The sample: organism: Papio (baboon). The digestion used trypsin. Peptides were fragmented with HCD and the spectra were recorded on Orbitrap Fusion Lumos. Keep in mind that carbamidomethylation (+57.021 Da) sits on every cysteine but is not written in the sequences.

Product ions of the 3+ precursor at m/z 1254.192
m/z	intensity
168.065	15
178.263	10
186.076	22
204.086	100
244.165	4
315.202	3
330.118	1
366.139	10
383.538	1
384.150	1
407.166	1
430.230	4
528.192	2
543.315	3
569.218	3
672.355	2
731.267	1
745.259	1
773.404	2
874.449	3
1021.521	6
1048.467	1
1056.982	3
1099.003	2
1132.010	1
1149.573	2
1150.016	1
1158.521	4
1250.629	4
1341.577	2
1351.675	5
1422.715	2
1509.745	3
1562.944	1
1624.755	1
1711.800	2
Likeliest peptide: GTNESDSATTQFTTEIDAPK carrying about 1648 Da of N-glycan of unsettled composition
Confidence in the match: 0.90
Other possibilities: none found
Fragment ions: [(244.165, "y2+ +PK"), (315.202, "y3+ +A"), (430.230, "y4+ +D"), (543.315, "y5+ +I"), (672.355, "y6+ +E"), (773.404, "y7+ +T"), (874.449, "y8+ +T"), (1021.521, "y9+ +F"), (1149.573, "y10+ +Q"), (1250.629, "y11+ +T"), (1351.675, "y12+ +T"), (1422.715, "y13+ +A"), (1509.745, "y14+ +S"), (1624.755, "y15+ +D"), (1711.800, "y16+ +S"), (384.150, "b4-H2O+"), (745.259, "b8-NH3+"), (168.065, "HexNAc-2H2O oxonium"), (186.076, "HexNAc-H2O oxonium"), (204.086, "HexNAc oxonium"), (366.139, "HexHexNAc oxonium"), (528.192, "Hex2HexNAc oxonium"), (1056.982, "Y0++"), (1158.521, "Y1++")]